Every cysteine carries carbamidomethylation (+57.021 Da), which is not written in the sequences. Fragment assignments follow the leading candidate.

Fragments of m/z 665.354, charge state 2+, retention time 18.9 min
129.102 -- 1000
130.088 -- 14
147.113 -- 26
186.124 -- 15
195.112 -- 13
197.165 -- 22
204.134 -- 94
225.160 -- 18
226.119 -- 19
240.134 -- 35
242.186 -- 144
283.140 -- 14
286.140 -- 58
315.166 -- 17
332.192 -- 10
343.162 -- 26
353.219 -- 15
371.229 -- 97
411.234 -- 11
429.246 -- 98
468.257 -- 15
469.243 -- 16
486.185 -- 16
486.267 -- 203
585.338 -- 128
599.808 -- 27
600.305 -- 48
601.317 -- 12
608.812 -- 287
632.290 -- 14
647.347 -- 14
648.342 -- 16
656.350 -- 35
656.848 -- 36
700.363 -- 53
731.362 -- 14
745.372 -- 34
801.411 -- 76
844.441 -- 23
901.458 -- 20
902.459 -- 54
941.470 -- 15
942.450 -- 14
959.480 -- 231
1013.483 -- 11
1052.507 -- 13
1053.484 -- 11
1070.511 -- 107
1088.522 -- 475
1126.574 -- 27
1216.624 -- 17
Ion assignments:
147.113	y(1) +K
204.134	y(2) +G
332.192	y(3) +Q
429.246	y(4) +P
486.267	y(5) +G
585.338	y(6) +V
700.363	y(7) +D
801.411	y(8) +T
902.459	y(9) +T
959.480	y(10) +G
1088.522	y(11) +E
1216.624	y(12) +K
608.812	y(12)++
242.186	b(2) +IK
371.229	b(3) +E
745.372	b(7)
844.441	b(8) +V
901.458	b(9) +G
1126.574	b(11) +PQ
129.102	y(1)-H2O
130.088	y(1)-NH3
186.124	y(2)-H2O
315.166	y(3)-NH3
411.234	y(4)-H2O
469.243	y(5)-NH3
941.470	y(10)-H2O
942.450	y(10)-NH3
1070.511	y(11)-H2O
599.808	y(12)-H2O++
600.305	y(12)-NH3++
225.160	b(2)-NH3
353.219	b(3)-H2O
656.350	p-H2O++
656.848	p-NH3++
226.119	int(PQ)
283.140	int(GPQ)
Interpretation: IKEGTTDVGPQGK (confidence 99%)
Modifications: none
Formula: C56H96N16O21
Bond coverage: 12 of 12
Source protein: NTR domain-containing protein (A0A8C4F0G1)
Termini: one end was not made by the enzyme
Order not fixed by the main ion series: none

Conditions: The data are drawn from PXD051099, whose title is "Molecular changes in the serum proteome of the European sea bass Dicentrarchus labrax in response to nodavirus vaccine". The material is from Dicentrarchus labrax. Sample conditions: material: blood serum. Protein digestion was performed with trypsin. The measurements were made on Orbitrap Exploris 480.